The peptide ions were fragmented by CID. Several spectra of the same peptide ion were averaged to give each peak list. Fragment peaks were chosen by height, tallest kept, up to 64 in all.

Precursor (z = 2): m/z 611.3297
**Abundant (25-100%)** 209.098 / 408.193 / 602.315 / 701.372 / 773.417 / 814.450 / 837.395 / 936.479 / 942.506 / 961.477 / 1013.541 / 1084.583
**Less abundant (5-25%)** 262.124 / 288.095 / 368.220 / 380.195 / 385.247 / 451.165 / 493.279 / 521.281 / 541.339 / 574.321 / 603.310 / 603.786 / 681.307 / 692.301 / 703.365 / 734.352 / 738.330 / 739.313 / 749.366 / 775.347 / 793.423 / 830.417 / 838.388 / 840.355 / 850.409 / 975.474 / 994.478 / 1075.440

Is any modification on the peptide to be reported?
Yes, the peptide carries carbamidomethylation on C6.

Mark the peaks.
- y3+, 385.247
- y5+, 541.339
- y6+, 701.372
- y7+, 814.450
- y8+, 942.506
- y9+, 1013.541
- y10+, 1084.583
- b2+, 209.098
- b4+, 408.193
- b5+, 521.281
- b6+, 681.307
- b7+, 738.330
- b8+, 837.395
- y3-NH3+, 368.220
- b3-H2O+, 262.124
- a4+, 380.195
- a5+, 493.279
- parent-H2O++, 602.315
- b8+ isotope, 838.388

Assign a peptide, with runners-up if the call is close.
HAAQLC(cam)GVPLR
Probability: 0.99

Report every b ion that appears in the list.
b2, b4, b5, b6, b7 and b8.

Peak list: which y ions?
y3, y5, y6, y7, y8, y9 and y10.

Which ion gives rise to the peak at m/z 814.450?
m/z 814.450 is identified as y7+, representing the last 7 residues (LCGVPLR), charge 1+.